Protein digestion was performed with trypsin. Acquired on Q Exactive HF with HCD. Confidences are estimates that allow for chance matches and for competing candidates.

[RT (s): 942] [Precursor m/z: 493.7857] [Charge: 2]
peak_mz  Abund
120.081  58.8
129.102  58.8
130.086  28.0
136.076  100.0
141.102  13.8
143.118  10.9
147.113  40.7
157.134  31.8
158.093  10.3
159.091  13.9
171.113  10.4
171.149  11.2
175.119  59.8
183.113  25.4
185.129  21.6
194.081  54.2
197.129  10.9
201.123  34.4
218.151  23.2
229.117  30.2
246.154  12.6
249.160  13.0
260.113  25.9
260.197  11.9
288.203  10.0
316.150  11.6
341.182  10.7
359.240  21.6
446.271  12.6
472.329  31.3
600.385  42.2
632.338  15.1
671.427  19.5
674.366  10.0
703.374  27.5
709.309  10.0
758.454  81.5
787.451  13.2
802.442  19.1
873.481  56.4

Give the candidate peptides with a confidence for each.
LDSAQILAR (very high, 99%)

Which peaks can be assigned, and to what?
y1-NH3 158.09
y1 175.12
a2 201.12
b2 229.12
y2 246.15
b3 316.15
y3 359.24
y4 472.33
y5 600.39
y6 671.43
y7 758.45
y8 873.48